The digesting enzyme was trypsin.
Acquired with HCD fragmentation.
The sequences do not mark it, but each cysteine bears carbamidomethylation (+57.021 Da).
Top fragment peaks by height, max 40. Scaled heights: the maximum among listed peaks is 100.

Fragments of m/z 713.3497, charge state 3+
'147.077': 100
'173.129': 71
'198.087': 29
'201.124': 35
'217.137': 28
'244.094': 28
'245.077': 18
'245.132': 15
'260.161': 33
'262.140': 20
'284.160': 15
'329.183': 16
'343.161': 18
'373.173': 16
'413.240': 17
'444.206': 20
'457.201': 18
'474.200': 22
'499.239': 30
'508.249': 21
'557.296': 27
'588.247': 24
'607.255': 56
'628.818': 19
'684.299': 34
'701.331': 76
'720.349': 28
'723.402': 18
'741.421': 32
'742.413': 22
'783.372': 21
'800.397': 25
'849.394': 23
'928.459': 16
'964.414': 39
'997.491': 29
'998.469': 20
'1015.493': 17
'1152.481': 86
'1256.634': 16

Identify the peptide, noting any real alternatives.
MLNDNIVQSLAGMMATTSLQ
Reliability: 99%
Not ruled out: none found

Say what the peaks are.
147.077 = y1, 173.129 = int. SL-CO, 201.124 = int. SL, 217.137 = a2, 245.132 = b2, 260.161 = y2, 329.183 = y3-H2O, 343.161 = int. LND, 474.200 = b4, 588.247 = b5, 684.299 = b6-NH3, 701.331 = b6, 783.372 = b7-NH3, 800.397 = b7, 928.459 = b8, 998.469 = b9-NH3, 1015.493 = b9, 1256.634 = b12

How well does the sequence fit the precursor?
The m/z calculates to 713.3479, so the error is +2.6 ppm.

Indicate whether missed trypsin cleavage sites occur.
No missed cleavages.